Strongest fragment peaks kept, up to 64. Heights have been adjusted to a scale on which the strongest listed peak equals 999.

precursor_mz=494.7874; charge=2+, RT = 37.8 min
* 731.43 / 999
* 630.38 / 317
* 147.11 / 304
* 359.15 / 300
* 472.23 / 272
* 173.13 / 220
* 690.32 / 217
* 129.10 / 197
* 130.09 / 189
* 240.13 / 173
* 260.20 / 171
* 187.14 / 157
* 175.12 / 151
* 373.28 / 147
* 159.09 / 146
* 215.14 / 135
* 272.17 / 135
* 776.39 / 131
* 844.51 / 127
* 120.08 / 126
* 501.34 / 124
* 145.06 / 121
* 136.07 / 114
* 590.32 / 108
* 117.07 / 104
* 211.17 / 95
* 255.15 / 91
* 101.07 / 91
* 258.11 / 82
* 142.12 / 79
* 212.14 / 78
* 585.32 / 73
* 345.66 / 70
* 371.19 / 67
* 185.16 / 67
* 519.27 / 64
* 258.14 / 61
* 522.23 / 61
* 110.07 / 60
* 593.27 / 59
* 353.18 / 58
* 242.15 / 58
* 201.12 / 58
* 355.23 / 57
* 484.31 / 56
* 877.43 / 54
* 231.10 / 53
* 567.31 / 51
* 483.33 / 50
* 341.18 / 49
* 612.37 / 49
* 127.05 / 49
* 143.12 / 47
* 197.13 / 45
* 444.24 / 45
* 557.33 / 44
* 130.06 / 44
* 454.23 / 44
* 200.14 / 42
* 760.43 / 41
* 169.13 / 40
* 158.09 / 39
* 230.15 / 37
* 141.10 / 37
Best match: GSITEQLLK (confidence 99%)
Mods: none; Cleavages seen: 7 of 8; Order not fixed by the main ion series: G1-S2
Labelled peaks: y6 731.43, y5 630.38, y1 147.11, int(TEQ) 359.15, int(SI-CO) 173.13, y1-H2O 129.10, y1-NH3 130.09, b3-H2O 240.13, y2 260.20, int(IT-CO) 187.14, y3 373.28, int(IT) 215.14, y7 844.51, y4 501.34, b2 145.06, a2 117.07, imm(Q) 101.07, int(EQ) 258.11, int(EQL) 371.19, b3 258.14, int(EQL-H2O) 353.18, int(QL) 242.15, int(SI) 201.12, int(QLL) 355.23, y4-NH3 484.31, int(TE) 231.10, y4-H2O 483.33, b4-H2O 341.18, y5-H2O 612.37, b2-H2O 127.05, int(IT-H2O) 197.13, a3 230.15

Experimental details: The proteins had been digested by trypsin. The instrument was Q Exactive HF-X.